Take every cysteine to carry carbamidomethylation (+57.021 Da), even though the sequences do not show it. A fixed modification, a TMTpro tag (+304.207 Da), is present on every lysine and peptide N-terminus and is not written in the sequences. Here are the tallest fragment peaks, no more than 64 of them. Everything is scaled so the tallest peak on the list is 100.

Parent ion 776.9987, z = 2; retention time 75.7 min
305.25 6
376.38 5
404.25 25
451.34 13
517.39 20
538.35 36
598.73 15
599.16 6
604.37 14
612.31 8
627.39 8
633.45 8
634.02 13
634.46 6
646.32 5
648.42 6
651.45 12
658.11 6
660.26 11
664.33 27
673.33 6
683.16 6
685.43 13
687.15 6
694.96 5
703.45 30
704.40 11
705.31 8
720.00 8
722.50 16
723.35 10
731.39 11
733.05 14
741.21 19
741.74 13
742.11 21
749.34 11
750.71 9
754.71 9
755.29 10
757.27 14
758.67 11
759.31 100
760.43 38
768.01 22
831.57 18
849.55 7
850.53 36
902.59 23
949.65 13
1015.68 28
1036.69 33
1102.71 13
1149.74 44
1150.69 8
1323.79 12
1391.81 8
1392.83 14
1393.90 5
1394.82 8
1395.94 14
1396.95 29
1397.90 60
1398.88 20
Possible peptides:
- VISVGAAISK: 99%
Chemical formula: C58[13C]14H127N13[15N]4O19
Theoretical neutral mass: 1551.9845 Da
Precursor mass error: -1.1 ppm
Matched intensity: 41%
Source protein: Outer membrane stress sensor protease DegS (KY5_2774, A0A291Q840)
Organism: Streptomyces formicae
Neutral mass: 1551.983 Da
Order not shown by the fragments: G5-A6
Peak assignments:
376.38 a1
404.25 b1
451.34 y1
517.39 b2
538.35 y2
604.37 b3
633.45 y3-H2O
651.45 y3
685.43 b4-H2O
703.45 b4
704.40 b4 13C
722.50 y4
768.01 parent-H2O++
831.57 b6
850.53 y6
902.59 b7
949.65 y7
1015.68 b8
1036.69 y8
1102.71 b9
1149.74 y9
1150.69 y9 13C

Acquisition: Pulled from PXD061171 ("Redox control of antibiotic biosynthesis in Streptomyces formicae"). Organism of origin: Streptomyces formicae. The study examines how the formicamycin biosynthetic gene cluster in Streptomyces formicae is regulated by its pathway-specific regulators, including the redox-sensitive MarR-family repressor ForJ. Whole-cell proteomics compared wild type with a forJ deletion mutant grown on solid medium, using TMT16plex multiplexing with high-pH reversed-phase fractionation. Sample conditions: material: whole-cell biomass; medium: SFM agar; time: 5 days growth. The peptides come from proteins digested with trypsin. Fragmentation: CID; instrument: Orbitrap Eclipse. MS2 resolution: low (0.5 m/z tolerance).